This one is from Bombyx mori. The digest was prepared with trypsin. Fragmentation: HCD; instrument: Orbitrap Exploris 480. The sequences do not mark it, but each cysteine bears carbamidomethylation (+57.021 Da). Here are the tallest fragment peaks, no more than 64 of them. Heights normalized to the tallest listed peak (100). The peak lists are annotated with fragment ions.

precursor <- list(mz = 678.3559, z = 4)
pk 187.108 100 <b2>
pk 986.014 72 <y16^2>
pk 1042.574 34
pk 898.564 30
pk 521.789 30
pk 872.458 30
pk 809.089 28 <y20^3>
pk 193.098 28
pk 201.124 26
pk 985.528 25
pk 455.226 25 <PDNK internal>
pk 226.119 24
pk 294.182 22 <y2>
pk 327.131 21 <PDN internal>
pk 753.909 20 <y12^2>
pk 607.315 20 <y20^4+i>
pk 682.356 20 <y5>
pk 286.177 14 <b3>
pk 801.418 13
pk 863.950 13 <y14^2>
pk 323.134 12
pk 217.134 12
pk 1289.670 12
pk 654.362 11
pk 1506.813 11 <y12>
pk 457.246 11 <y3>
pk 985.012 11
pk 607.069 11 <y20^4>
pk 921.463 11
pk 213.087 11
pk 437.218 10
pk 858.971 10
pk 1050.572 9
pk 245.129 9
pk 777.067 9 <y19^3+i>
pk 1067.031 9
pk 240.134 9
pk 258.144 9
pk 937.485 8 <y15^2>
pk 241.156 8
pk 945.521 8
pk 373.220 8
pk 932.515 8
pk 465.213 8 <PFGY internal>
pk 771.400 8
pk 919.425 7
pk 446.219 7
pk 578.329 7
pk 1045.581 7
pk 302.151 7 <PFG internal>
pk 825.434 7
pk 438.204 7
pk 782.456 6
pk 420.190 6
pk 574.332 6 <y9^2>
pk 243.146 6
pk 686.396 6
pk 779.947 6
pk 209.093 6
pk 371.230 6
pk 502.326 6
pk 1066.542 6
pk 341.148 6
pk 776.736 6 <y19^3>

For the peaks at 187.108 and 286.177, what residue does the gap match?
A gap of 99.069 fits valine (V), residue mass 99.068.

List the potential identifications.
SVVPDNKPFGYPFDRPVLPQYFK (confidence 99%)